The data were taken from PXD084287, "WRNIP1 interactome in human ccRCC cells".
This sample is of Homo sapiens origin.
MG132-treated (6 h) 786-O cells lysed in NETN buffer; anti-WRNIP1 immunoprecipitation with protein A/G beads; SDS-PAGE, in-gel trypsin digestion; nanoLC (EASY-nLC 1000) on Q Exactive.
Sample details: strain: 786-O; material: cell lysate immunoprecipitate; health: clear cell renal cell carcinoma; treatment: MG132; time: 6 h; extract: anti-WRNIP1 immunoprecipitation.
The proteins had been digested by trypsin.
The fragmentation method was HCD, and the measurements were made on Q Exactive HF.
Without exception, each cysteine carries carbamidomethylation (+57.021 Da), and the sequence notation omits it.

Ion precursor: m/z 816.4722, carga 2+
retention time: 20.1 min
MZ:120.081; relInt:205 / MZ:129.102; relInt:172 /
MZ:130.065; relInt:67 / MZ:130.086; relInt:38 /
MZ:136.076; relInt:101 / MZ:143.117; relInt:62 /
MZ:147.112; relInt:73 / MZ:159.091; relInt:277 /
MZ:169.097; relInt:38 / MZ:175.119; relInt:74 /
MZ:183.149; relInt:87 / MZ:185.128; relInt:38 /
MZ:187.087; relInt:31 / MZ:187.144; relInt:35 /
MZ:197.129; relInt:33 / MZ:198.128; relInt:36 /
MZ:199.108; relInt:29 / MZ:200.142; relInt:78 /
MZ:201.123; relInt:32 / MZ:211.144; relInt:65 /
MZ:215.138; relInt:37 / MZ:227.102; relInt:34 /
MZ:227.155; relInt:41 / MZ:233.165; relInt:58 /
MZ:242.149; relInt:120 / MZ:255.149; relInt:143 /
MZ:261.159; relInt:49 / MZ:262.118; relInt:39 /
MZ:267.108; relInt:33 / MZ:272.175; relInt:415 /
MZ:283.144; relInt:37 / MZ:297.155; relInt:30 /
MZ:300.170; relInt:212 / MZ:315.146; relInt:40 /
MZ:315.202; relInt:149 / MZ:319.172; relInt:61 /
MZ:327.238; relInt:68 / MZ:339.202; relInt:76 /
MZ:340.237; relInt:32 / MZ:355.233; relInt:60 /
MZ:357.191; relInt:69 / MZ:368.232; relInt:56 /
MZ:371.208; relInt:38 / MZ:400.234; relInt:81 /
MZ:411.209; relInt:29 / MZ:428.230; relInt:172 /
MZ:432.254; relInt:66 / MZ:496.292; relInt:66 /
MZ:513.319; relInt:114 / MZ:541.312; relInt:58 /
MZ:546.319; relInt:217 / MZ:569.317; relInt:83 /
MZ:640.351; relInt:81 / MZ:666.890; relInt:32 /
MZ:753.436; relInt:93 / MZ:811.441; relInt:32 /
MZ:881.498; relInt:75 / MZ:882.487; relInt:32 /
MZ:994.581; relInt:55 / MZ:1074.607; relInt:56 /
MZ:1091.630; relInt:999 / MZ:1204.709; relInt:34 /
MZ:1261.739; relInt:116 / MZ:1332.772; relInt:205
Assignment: WLAGLPLQLAHLGSR, probability 99%
Chemical formula: C76H122N22O18
Calculated monoisotopic mass: 1630.9307 Da
Mass error: -0.5 ppm
Backbone bonds with an ion: 12 of 14
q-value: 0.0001
Protein: Testis-expressed protein 10 (TEX10, Q9NXF1)
Position in protein: 551-565
Taxon: Homo sapiens
Peaks accounted for:
- imm. W, 159.09
- y1, 175.12
- internal-LP-CO, 183.15
- internal-LA, 185.13
- internal-LP, 211.14
- internal-LQ, 242.15
- a2, 272.18
- b2, 300.17
- y3, 319.17
- internal-PLQ, 339.20
- internal-LQL, 355.23
- b3, 371.21
- a4, 400.23
- b4, 428.23
- y4, 432.25
- a5, 513.32
- b5, 541.31
- y10 2+, 546.32
- y5, 569.32
- y6, 640.35
- y13 2+, 666.89
- y7, 753.44
- y8, 881.50
- y9, 994.58
- y10-NH3, 1074.61
- y10, 1091.63
- y11, 1204.71
- y12, 1261.74
- y13, 1332.77